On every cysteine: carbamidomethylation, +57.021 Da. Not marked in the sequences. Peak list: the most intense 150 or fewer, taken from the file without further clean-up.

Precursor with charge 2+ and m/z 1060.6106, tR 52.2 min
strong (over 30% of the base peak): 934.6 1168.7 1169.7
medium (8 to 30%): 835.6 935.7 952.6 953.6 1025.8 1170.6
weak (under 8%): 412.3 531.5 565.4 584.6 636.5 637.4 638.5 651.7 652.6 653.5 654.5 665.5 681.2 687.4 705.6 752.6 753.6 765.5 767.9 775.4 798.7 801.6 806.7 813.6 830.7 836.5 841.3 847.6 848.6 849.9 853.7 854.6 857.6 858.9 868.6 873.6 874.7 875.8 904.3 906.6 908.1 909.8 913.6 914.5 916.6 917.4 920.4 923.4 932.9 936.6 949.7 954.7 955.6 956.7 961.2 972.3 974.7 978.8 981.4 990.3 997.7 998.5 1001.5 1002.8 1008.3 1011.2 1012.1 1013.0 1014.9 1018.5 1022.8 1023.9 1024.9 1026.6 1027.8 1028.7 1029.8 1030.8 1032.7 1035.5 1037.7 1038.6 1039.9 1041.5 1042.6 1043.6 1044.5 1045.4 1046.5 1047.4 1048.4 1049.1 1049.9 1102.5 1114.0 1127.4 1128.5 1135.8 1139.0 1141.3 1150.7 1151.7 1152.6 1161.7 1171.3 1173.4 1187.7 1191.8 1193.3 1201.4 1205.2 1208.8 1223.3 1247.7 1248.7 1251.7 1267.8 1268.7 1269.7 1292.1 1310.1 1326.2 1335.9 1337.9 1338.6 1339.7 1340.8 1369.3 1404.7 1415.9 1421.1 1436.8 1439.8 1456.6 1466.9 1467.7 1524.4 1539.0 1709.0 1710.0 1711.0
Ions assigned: 412.3 y4, 654.5 b7, 705.6 y7, 835.6 b9-H2O, 873.6 y9, 874.7 y9 13C, 934.6 b10-H2O, 952.6 b10, 953.6 b10 13C, 1168.7 y12, 1169.7 y12 13C, 1267.8 y13, 1268.7 y13 13C, 1415.9 b15, 1709.0 b18
Best hit: TVSPVVAQAVPPTPAPPVPPAK
Estimated confidence: highly likely
Lower-ranked matches: none
Monoisotopic mass: 2119.2041 Da
Error: +1.2 ppm
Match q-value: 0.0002
Source protein: Ras association (RalGDS/AF-6) and pleckstrin homology domains 1 (Raph1, F2Z3U3)
Species: Mus musculus
Neutral mass: 2119.207 Da

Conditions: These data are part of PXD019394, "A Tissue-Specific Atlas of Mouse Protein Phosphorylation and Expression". The sample material stems from Mus musculus. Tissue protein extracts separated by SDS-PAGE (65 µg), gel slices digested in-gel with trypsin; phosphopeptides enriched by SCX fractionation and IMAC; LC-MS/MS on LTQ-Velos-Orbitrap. For digestion, trypsin was used. Ions fragmented via CID. MS2 resolution: low (0.5 m/z tolerance).